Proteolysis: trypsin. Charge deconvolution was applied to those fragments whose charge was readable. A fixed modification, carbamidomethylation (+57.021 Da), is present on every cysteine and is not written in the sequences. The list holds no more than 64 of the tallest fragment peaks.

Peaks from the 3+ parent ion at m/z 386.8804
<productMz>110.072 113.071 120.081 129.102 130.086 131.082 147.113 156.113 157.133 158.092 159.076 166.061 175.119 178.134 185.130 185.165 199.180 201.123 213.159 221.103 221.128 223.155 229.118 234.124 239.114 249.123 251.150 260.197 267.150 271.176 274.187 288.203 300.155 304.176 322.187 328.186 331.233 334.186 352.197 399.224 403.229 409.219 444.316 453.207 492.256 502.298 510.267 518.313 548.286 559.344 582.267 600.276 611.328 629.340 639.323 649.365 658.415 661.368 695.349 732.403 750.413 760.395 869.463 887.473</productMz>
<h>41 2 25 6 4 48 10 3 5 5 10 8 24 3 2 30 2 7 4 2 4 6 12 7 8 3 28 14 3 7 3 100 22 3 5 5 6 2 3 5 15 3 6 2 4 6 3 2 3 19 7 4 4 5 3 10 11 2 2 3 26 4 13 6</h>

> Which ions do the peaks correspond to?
{"y1 +R": 175.12, "y2 +L": 288.20, "y3 +D": 403.23, "y4 +V": 502.30, "y5 +F": 649.37, "y6 +T": 750.41, "y7 +H": 887.47, "b2 +SA": 159.08, "b4 +LH": 409.22, "b5 +T": 510.27, "y1-NH3": 158.09, "y2-NH3": 271.18, "y6-H2O": 732.40, "y7-H2O": 869.46, "b5-H2O": 492.26, "b6-H2O": 639.32, "a2": 131.08, "AL-CO internal": 157.13, "AL internal": 185.13, "DL-CO internal": 201.12, "HT-H2O internal": 221.10, "TF-CO internal": 221.13, "LH-CO internal": 223.16, "DL internal": 229.12, "HT internal": 239.11, "TF internal": 249.12, "LH internal": 251.15, "ALH internal": 322.19, "VDL internal": 328.19, "LHT-H2O internal": 334.19, "LHT internal": 352.20, "immonium H": 110.07, "immonium F": 120.08}

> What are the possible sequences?
SALHTFVDLR (prob. 99%)

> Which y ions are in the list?
y1, y2, y3, y4, y5, y6 and y7.